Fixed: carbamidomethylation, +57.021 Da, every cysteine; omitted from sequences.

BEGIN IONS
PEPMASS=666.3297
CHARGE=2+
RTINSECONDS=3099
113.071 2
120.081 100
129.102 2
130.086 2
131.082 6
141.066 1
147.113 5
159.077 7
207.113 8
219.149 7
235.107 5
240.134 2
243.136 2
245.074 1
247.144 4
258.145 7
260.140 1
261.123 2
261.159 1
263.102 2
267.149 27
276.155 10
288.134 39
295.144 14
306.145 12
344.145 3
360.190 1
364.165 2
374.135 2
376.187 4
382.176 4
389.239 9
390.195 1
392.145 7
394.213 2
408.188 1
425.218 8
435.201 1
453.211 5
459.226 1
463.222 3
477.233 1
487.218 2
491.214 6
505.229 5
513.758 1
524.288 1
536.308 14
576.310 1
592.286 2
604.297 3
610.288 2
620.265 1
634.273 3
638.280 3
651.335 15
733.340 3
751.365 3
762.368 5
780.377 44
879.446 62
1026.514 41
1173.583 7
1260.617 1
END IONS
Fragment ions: 147.113 y1, 276.155 y2, 389.239 y3, 536.308 y4, 651.335 y5, 780.377 y6, 879.446 y7, 1026.514 y8, 513.758 y8++, 1173.583 y9, 1260.617 y10, 159.077 b2, 306.145 b3, 453.211 b4, 129.102 y1-H2O, 130.086 y1-NH3, 258.145 y2-H2O, 762.368 y6-H2O, 382.176 y6-NH3++, 141.066 b2-H2O, 288.134 b3-H2O, 435.201 b4-H2O, 131.082 a2, 425.218 a4, 207.113 int. SF-CO, 219.149 int. FV-CO, 235.107 int. SF, 243.136 int. LE, 245.074 int. ED, 247.144 int. FV, 261.159 int. FL, 263.102 int. DF, 267.149 int. FF-CO, 295.144 int. FF, 344.145 int. VED, 374.135 int. EDF-H2O, 376.187 int. FVE, 392.145 int. EDF, 394.213 int. FFV, 491.214 int. FVED, 505.229 int. EDFL, 120.081 F immonium
Match: ASFFVEDFLEK 0.99
Elemental formula: C64H90N12O19 | Calculated monoisotopic mass: 1330.6445 Da | Mass error: +0.2 ppm | Explained intensity: 92% | Backbone bonds with an ion: 10 of 10 | Residues the ladder does not order: none

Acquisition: Sample details: run type: standard. Fragmentation mode: HCD. Sample: chemically synthesised peptides.